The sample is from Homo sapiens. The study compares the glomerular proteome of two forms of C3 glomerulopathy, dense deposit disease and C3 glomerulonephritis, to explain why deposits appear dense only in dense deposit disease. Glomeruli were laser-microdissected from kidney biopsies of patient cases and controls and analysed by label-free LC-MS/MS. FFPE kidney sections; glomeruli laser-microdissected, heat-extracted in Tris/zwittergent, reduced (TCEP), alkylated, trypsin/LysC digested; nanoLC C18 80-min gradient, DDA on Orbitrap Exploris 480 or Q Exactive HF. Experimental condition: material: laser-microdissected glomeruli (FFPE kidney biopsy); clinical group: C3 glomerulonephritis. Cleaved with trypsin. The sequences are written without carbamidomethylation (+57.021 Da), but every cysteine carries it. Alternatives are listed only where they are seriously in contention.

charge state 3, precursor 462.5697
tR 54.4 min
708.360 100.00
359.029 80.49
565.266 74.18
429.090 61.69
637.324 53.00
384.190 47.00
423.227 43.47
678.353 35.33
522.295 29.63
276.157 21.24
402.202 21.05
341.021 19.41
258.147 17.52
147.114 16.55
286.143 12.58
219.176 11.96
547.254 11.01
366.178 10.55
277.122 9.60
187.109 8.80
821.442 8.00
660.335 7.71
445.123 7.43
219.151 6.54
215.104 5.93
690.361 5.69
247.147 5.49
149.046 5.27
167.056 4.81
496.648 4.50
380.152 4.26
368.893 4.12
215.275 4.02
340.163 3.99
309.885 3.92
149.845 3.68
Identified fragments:
  147.114 y1
  276.157 y2
  423.227 y3
  522.295 y4
  637.324 y5
  708.360 y6
  821.442 y7
  402.202 b4
  565.266 b5
  678.353 b6
  258.147 y2-H2O
  384.190 b4-H2O
  547.254 b5-H2O
  660.335 b6-H2O
  187.109 internal DV-CO
  215.104 internal DV
  219.151 internal VF-CO
  247.147 internal VF
  277.122 internal FE
  286.143 internal ADV
Candidate: KGTN(+0.98)YLADVFEK
Estimated probability: 0.95
Other possibilities: none
Mods: deamidation on N4
Chemical formula: C63H96N14O21
Monoisotopic mass: 1384.6874 Da
Bonds covered: 8 of 11
Protein: Protein S100-A7 (S100A7, P31151)
Precursor neutral mass: 1384.687 Da
Order not fixed by the main ion series: K1-N4